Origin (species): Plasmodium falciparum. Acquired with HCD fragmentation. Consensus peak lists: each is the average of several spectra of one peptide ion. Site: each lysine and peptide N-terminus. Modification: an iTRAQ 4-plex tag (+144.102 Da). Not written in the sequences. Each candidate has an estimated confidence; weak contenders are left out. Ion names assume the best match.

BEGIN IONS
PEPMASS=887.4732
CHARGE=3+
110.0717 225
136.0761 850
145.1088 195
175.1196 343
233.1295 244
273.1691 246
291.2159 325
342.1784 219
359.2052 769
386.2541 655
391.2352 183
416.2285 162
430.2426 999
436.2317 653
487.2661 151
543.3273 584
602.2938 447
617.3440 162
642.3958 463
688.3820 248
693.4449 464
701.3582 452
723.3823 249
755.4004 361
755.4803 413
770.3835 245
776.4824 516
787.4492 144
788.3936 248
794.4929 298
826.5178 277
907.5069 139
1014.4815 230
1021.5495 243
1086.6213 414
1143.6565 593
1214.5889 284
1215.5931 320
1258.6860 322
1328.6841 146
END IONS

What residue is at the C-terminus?
Arginine, R.

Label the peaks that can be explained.
430.2426 [y(4)]; 136.0761 [imm. Y]; 359.2052 [y(3)]; 386.2541 [b(2)]; 1143.6565 [y(11)]; 543.3273 [y(5)]; 776.4824 [b(6)-H2O]; 693.4449 [b(5)]; 642.3958 [y(6)]; 701.3582 [PPLTYE internal]; 755.4803 [y(7)]; 175.1196 [y(1)]; 1258.6860 [y(12)]; 794.4929 [b(6)]; 826.5178 [y(8)]; 273.1691 [b(1)]; 342.1784 [y(3)-NH3]; 145.1088 [whole tag]

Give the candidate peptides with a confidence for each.
QLPPLTYETSQDGPYALVIAPSR [very strong]

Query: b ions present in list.
b1, b2, b5 and b6.

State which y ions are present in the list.
y1, y3, y4, y5, y6, y7, y8, y11 and y12.

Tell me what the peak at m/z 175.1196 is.
m/z 175.1196 is labelled y(1), which refers to the last residue (R), charge 1+.